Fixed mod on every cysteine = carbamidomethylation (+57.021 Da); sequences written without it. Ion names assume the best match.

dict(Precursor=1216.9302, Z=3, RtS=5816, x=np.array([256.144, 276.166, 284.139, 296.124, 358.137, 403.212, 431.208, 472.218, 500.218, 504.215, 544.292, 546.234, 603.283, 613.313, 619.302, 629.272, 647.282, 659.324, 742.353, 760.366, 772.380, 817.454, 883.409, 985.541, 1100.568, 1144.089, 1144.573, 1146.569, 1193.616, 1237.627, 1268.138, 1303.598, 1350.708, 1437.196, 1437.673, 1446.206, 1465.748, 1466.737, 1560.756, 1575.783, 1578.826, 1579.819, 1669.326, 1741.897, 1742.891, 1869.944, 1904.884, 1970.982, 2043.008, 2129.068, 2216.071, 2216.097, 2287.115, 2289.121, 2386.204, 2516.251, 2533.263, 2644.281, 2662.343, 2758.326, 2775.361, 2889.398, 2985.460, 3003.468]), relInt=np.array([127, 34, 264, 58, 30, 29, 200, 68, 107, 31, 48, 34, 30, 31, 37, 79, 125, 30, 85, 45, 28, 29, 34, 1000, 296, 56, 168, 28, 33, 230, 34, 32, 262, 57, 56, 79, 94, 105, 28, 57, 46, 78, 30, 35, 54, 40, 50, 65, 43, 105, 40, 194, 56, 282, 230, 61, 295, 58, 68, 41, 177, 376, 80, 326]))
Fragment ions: y2 +TR (276.166); y7 (817.454); y9 +PA (985.541); y10 +D (1100.568); y11 +H (1237.627); y12 +L (1350.708); y13 +D (1465.748); y14 +I (1578.826); y15 +Y (1741.897); y16 +Q (1869.944); y17 +T (1970.982); y19 +SA (2129.068); y20 +S (2216.097); y21 +A (2287.115); y22 +V (2386.204); y22^2 (1193.616); y23 +F (2533.263); y25 +NQ (2775.361); y26 +N (2889.398); b4 (500.218); b5 +F (647.282); b6 +I (760.366); y23-NH3 (2516.251); y24-NH3 (2644.281); y25-NH3 (2758.326); y27-NH3 (2985.460); b3-H2O (296.124); b5-H2O (629.272); b6-H2O (742.353); a4 (472.218); internal PW-CO (256.144); internal PW (284.139); internal PWF (431.208); internal PWFI (544.292); internal PWFINN (772.380); y14 M+1 (1579.819); y15 M+1 (1742.891)
Match: DTPWFINNQFVASSATQYIDLHDPATNNLVTR (prob. 0.99)
Mods: none
Molecular formula: C163H242N44O52
Protein's organism: Sordaria macrospora
Observed mass: 3647.769 Da
Order not fixed by the main ion series: D1-W4, N8-Q9, S14-A15, P24-A25, T26-V30, T31-R32

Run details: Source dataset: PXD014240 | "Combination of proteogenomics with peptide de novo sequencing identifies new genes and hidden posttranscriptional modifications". Species: Sordaria macrospora. The sample: strain: R19027 (wild type); genotype: wild type; genome: PRJNA391581; material: mycelium; time: 7 days; medium: BMM liquid medium; method: trypsin digestion, pH 8. Proteolytic enzyme: trypsin.